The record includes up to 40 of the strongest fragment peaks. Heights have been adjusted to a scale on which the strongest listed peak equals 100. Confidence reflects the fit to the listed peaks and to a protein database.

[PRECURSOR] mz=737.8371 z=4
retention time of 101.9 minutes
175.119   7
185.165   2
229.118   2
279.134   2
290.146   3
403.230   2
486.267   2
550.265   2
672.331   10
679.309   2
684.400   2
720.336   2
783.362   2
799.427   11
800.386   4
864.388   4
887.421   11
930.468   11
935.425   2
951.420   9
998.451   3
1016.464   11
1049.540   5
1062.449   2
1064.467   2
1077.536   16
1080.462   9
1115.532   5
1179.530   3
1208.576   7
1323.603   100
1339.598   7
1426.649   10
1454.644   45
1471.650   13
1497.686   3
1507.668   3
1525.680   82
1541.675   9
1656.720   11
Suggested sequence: [+304.2071]-ELHDMFMDMAMLVESQGEM[+15.9949]IDR, probability 99%
Chemical formula: C117[13C]7H199N29[15N]2O41S5
Matched intensity: 90%
Backbone bonds with an ion: 18 of 21
Protein match: Syntaxin-1A (Stx1a, P32851)
Taxon: Rattus norvegicus
Order not fixed by the main ion series: E1-H3, Q16-G17
Peak assignments: y1 (175.119) | internal VE (229.118) | y2 (290.146) | y3 (403.230) | y4-CH4SO (486.267) | y4 (550.265) | y6-CH4SO (672.331) | y5 (679.309) | b3 (684.400) | b4 (799.427) | y7-CH4SO (800.386) | y7 (864.388) | y8-CH4SO (887.421) | b5 (930.468) | y8 (951.420) | y9-CH4SO (1016.464) | a6 (1049.540) | y9-H2O (1062.449) | b6 (1077.536) | y9 (1080.462) | y10-CH4SO (1115.532) | y10 (1179.530) | b7 (1208.576) | b8 (1323.603) | a9 (1426.649) | b9 (1454.644) | a10 (1497.686) | b10-H2O (1507.668) | b10 (1525.680) | b11 (1656.720)

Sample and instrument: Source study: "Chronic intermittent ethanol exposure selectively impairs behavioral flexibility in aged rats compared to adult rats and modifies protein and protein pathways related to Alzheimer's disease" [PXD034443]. This one is from Rattus norvegicus. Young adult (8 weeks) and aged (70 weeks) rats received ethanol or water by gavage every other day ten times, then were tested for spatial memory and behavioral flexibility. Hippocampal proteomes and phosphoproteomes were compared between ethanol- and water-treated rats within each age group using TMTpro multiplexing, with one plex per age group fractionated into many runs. The sample: material: hippocampus; time: young adult (8 weeks old at start); tmt mix: ethanol gavage and water gavage rats; fraction: 22. Proteolysis: trypsin. Measured on Q Exactive HF.